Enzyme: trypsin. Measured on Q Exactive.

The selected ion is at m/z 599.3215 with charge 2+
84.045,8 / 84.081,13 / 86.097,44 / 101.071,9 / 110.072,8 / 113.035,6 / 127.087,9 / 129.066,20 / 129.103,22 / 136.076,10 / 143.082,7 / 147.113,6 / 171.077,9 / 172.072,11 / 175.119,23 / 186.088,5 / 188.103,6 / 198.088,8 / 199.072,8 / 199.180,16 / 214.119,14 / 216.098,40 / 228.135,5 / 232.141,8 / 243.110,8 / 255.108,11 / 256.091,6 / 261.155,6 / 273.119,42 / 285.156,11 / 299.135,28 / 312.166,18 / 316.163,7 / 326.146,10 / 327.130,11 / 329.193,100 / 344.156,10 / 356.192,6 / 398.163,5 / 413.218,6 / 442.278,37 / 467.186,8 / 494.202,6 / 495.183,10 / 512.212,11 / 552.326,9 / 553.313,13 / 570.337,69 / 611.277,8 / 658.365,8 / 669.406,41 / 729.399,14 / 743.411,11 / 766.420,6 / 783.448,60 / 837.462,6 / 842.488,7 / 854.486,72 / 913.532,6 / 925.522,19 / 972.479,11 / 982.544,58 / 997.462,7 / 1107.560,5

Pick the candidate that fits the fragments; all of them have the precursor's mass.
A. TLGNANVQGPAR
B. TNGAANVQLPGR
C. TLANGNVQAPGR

Candidate B: TNGAANVQLPGR.

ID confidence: 99%
Fragment matches:
175.119  y1
232.141  y2
329.193  y3
442.278  y4
570.337  y5
669.406  y6
783.448  y7
854.486  y8
925.522  y9
982.544  y10
216.098  b2
273.119  b3
344.156  b4
312.166  y3-NH3
553.313  y5-NH3
766.420  y7-NH3
837.462  y8-NH3
198.088  b2-H2O
199.072  b2-NH3
255.108  b3-H2O
256.091  b3-NH3
326.146  b4-H2O
327.130  b4-NH3
398.163  b5-NH3
512.212  b6-NH3
611.277  b7-NH3
188.103  a2
316.163  a4
129.066  int GA
172.072  int NG
186.088  int AN
228.135  int VQ
243.110  int NGA
413.218  int ANVQ
84.045  imm Q-NH3
86.097  imm L/I
101.071  imm Q
Probably mixed in: AAAAAIAAQNVAR, charge 2, m/z 599.34; its peaks: b2 143.082, b3 214.119, b4 285.156, b5 356.192, y6 658.365, y7 729.399, y8 842.488